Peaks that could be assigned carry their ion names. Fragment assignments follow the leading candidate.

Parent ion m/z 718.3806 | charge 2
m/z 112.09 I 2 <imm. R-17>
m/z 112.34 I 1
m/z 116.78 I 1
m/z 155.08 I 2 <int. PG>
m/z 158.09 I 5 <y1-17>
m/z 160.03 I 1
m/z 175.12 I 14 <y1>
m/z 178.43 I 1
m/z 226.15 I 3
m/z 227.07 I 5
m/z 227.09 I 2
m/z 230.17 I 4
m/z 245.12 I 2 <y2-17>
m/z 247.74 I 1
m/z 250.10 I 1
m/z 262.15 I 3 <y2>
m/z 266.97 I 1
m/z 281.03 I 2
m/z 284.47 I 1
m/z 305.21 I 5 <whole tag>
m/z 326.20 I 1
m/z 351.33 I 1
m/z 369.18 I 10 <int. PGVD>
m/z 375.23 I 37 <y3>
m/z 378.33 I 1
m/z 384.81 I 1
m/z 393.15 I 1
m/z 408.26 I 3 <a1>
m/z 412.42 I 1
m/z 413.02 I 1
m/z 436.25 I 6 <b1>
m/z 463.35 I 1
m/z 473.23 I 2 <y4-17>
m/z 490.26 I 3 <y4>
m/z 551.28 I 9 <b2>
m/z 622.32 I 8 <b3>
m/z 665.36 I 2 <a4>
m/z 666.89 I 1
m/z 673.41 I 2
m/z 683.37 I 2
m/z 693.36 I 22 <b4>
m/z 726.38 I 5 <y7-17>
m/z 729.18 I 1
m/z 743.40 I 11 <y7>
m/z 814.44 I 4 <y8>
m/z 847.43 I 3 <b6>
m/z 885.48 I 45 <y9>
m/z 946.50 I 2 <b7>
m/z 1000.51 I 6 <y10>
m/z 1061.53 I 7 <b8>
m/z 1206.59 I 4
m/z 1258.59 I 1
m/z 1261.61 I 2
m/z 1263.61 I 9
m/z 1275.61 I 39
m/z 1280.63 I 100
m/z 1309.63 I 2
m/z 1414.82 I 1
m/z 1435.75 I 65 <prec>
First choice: (tmtpro)-MDAAPGVDLSR
Confidence: confident
Next best: n/a
Explained intensity: 59%; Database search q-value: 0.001; Termini: one end was not made by the enzyme; Order taken from the database: P5-G6

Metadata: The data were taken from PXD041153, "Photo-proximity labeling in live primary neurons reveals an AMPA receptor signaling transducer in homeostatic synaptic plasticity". This one is from Rattus norvegicus. Recorded for this sample: material: primary neurons. The peptides come from proteins digested with trypsin. For these measurements the instrument was Orbitrap Exploris 480. Multiply charged fragments may be listed at their singly charged m/z, since the data were charge-deconvoluted.